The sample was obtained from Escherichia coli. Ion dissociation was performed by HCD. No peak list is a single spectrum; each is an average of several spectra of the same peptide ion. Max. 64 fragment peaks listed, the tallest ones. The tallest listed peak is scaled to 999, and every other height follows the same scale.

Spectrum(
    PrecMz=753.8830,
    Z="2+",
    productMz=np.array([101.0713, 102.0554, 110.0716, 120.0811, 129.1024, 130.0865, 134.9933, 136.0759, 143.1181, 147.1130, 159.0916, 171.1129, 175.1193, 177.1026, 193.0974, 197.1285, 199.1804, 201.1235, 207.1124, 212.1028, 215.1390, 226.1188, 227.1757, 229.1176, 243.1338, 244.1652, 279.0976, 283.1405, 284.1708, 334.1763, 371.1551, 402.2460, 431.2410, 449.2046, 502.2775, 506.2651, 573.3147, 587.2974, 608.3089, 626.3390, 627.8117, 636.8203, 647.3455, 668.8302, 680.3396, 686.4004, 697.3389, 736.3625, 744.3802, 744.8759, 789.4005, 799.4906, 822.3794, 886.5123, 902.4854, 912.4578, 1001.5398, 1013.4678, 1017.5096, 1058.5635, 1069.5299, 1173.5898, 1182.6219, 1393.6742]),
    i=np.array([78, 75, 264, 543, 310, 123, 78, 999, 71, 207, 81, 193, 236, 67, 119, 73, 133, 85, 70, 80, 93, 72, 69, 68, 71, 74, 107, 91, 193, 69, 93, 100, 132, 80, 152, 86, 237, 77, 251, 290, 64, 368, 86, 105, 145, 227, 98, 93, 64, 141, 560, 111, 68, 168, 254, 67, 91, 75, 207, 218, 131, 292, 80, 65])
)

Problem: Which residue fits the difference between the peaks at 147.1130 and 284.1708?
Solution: Between the peaks lies a gap of 137.0578, matching histidine (H), for which the residue mass is 137.0589.

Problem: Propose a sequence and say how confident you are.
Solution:
1. LGYDGDSLLAAFHK, probability 99%

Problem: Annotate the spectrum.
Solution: [(110.0716, "imm(H)"), (120.0811, "imm(F)"), (129.1024, "y1-H2O"), (130.0865, "y1-NH3"), (136.0759, "imm(Y)"), (143.1181, "a2"), (147.1130, "y1"), (171.1129, "b2"), (199.1804, "LL-CO internal"), (201.1235, "SL internal"), (227.1757, "LL internal"), (279.0976, "YD internal"), (284.1708, "y2"), (334.1763, "b3"), (431.2410, "y3"), (449.2046, "b4"), (502.2775, "y4"), (573.3147, "y5"), (587.2974, "y11²⁺"), (668.8302, "y12²⁺"), (686.4004, "y6"), (697.3389, "y13²⁺"), (744.8759, "prec-H2O²⁺"), (799.4906, "y7"), (886.5123, "y8"), (1001.5398, "y9"), (1058.5635, "y10"), (1173.5898, "y11"), (1393.6742, "y13")]

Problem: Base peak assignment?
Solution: It is imm(Y) at m/z 136.0759: the immonium ion of tyrosine.

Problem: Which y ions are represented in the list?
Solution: y1, y2, y3, y4, y5, y6, y7, y8, y9, y10, y11, y12 and y13.

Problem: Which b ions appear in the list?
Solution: b2, b3 and b4.

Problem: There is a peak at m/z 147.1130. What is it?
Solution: The peak at m/z 147.1130 is y1: the last residue (K), charge 1+.